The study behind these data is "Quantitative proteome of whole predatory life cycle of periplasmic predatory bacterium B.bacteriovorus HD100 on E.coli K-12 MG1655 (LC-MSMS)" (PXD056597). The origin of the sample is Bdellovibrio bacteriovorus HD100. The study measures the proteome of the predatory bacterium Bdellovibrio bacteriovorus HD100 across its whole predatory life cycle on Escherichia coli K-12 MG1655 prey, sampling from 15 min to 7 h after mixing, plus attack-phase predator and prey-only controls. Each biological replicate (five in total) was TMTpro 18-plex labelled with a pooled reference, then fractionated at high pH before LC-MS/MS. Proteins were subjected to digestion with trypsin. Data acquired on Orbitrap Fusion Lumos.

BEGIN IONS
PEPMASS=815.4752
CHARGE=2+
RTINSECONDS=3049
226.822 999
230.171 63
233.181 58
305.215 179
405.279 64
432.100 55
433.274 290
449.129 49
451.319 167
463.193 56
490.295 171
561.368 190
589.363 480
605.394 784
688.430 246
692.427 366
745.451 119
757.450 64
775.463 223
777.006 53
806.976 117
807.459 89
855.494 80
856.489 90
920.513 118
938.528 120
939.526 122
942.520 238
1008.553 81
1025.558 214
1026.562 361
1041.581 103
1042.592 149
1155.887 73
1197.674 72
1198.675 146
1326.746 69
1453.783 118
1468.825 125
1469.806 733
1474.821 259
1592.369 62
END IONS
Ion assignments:
mz,ion
451.319,y1 +K[+304.2071]
605.394,y3 +PG
692.427,y4 +S
855.494,y5 +Y
942.520,y6 +S
1041.581,y7 +V
1197.674,y9 +GV
433.274,b1 +[+304.2071]-Q
490.295,b2 +G
589.363,b3 +V
688.430,b4 +V
775.463,b5 +S
938.528,b6 +Y
1025.558,b7 +S
757.450,b5-H2O
920.513,b6-H2O
405.279,a1
561.368,a3
305.215,intact tag
939.526,b6 isotope
Plausible peptides:
1) [+304.2071]-QGVVSYSPGK[+304.2071] [99%]
PTMs: a TMTpro tag on the N-terminus and a TMTpro tag on K10 | Chemical formula: C61[13C]14H122N14[15N]4O21 | Monoisotopic mass: 1628.9383 Da | Precursor mass error: -1.5 ppm | Explained intensity: 52% | Bond coverage: 8 of 9 | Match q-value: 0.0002 | Protein's organism: Bdellovibrio bacteriovorus